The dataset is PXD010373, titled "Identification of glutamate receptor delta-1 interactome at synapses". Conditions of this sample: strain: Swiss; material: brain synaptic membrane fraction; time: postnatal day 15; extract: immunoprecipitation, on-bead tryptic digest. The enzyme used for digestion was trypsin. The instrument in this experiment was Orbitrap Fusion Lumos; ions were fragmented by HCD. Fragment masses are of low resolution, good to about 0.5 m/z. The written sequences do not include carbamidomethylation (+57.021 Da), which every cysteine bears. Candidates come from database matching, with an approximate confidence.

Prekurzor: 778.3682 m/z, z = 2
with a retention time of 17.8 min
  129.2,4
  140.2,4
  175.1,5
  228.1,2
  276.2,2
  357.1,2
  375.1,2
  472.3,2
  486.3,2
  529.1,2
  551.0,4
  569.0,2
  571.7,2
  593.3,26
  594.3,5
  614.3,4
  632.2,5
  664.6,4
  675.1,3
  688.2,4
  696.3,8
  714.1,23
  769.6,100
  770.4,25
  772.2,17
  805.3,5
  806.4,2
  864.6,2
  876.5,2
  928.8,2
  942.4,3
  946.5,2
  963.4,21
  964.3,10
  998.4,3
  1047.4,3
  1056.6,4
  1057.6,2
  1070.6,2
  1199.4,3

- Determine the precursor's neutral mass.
  Applying (m/z − 1.00728) × 2 yields 1554.722 Da.

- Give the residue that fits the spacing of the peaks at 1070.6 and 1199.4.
  The gap amounts to 128.8; the matching residue is glutamate (E) at residue mass 129.0.

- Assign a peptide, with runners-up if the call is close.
  EAREQHPDMSVTR
Certainty: 0.99
Next best: none found

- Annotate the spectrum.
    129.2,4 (n/a)
  140.2,4 (n/a)
  175.1,5 (y1)
  228.1,2 (n/a)
  276.2,2 (y2)
  357.1,2 (n/a)
  375.1,2 (y3)
  472.3,2 (n/a)
  486.3,2 (b4)
  529.1,2 (n/a)
  551.0,4 (n/a)
  569.0,2 (n/a)
  571.7,2 (n/a)
  593.3,26 (y5)
  594.3,5 (y5 isotope)
  614.3,4 (b5)
  632.2,5 (n/a)
  664.6,4 (n/a)
  675.1,3 (n/a)
  688.2,4 (n/a)
  696.3,8 (n/a)
  714.1,23 (y12^2)
  769.6,100 (prec-H2O^2)
  770.4,25 (n/a)
  772.2,17 (n/a)
  805.3,5 (y7)
  806.4,2 (y7 isotope)
  864.6,2 (n/a)
  876.5,2 (n/a)
  928.8,2 (n/a)
  942.4,3 (y8)
  946.5,2 (b8-NH3)
  963.4,21 (b8)
  964.3,10 (b8 isotope)
  998.4,3 (n/a)
  1047.4,3 (n/a)
  1056.6,4 (n/a)
  1057.6,2 (n/a)
  1070.6,2 (y9)
  1199.4,3 (y10)